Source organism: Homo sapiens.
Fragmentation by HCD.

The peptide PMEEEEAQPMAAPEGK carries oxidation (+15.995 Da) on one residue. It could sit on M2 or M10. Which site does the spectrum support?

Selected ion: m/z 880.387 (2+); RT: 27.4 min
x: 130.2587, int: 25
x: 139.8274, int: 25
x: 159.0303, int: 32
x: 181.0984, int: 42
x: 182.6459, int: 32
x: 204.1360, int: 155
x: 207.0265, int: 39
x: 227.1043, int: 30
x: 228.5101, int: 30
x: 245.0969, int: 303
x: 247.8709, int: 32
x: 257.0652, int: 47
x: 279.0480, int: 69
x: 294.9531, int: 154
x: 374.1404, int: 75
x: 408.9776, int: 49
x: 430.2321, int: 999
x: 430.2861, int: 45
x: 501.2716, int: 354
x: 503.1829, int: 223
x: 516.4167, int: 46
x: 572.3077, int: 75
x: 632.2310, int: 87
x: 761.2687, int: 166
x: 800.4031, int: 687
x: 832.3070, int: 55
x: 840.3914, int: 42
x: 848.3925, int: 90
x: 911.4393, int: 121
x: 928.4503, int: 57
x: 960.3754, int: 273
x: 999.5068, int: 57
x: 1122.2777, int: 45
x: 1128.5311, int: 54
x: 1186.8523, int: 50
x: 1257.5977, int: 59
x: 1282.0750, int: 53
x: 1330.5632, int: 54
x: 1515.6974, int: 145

Site: M2. Peptide: PM[Oxidation]EEEEAQPMAAPEGK. The modification must be on M2, not on M10, to fit b2 at 245.0969, y8 at 800.4031 and b8 at 960.3754.

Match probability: 0.99
Peak assignments:
181.0984,b2-CH4SO
204.1360,y2
227.1043,int(PE)
245.0969,b2
374.1404,b3
430.2321,y4
501.2716,y5
503.1829,b4
572.3077,y6
632.2310,b5
761.2687,b6
800.4031,y8
832.3070,b7
911.4393,y9-NH3
928.4503,y9
960.3754,b8
999.5068,y10
1128.5311,y11
1257.5977,y12